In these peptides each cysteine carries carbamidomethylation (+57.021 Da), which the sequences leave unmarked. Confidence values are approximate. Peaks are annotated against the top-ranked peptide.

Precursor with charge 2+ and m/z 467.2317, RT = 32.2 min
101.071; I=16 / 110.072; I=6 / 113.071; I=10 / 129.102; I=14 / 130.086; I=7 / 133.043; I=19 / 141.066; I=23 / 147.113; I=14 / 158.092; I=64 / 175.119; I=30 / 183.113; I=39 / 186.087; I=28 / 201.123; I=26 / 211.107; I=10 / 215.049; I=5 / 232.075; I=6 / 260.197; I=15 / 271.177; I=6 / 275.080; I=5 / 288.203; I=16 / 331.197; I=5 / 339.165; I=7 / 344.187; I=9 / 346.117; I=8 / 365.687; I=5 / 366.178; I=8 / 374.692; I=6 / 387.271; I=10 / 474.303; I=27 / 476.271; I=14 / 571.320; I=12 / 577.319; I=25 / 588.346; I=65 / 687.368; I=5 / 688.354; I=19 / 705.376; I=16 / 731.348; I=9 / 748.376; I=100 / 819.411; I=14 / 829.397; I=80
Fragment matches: y(1) +R 175.12, y(2) +I 288.20, y(3) +V 387.27, y(4) +S 474.30, y(5) +N 588.35, y(6) +C 748.38, y(6)(2+) 374.69, y(7) +A 819.41, b(2) +NA 186.09, b(3) +C 346.12, y(2)-17 271.18, y(5)-17 571.32, y(6)-17 731.35, y(6)-18(2+) 365.69, y(6)-17(2+) 366.18, a(2) 158.09, int. AC 232.08, int. CN 275.08, imm. C(cam) 133.04
Top hit: NACNSVIR
Estimated probability: 0.99
Mods: only the fixed ones | Calculated mass: 932.4498 Da | Backbone bonds with an ion: 7 of 7 | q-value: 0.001 | Source protein: Sarcoplasmic/endoplasmic reticulum calcium ATPase 1 (Atp2a1, Q8R429) | Position in protein: 469-476 | Taxon: Mus musculus | Termini: one end was not made by the enzyme

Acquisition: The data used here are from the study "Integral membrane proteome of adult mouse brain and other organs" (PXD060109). The specimen is from Mus musculus. Conditions of this sample: genotype: wild type; material: skeletal muscle; extract: integral membrane fraction (carbonate-extracted); time: adult. Proteins were proteolysed with trypsin.